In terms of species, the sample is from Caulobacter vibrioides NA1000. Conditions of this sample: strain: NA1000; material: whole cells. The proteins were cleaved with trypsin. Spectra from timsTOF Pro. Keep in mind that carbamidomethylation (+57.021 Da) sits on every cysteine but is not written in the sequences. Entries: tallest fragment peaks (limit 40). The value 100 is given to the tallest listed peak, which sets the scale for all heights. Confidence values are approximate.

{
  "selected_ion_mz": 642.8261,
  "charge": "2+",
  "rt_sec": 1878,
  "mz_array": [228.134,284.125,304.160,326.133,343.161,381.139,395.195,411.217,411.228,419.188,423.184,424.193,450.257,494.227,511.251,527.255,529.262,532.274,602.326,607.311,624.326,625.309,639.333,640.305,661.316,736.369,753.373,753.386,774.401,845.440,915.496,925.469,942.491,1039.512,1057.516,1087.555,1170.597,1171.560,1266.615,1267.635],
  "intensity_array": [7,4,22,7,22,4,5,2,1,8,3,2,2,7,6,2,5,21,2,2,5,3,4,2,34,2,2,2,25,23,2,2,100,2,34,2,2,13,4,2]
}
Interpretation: INDPALEIDER
How sure: near certain
Mods: none | Chemical formula: C54H89N15O21 | Calculated monoisotopic mass: 1283.6357 Da | Precursor mass error: +1.5 ppm | Share of listed intensity explained: 88% | Bonds covered: 9 of 10 | Residues whose order the peaks leave open: E10-R11
Explained peaks:
m/z 304.160: y2
m/z 419.188: y3
m/z 532.274: y4
m/z 661.316: y5
m/z 774.401: y6
m/z 845.440: y7
m/z 942.491: y8
m/z 1057.516: y9
m/z 529.262: y9^2
m/z 1171.560: y10
m/z 228.134: b2
m/z 343.161: b3
m/z 511.251: b5
m/z 753.373: b7
m/z 925.469: y8-NH3
m/z 1039.512: y9-H2O
m/z 326.133: b3-NH3
m/z 423.184: b4-NH3
m/z 494.227: b5-NH3
m/z 607.311: b6-NH3
m/z 284.125: internal DPA
m/z 639.333: internal PALEID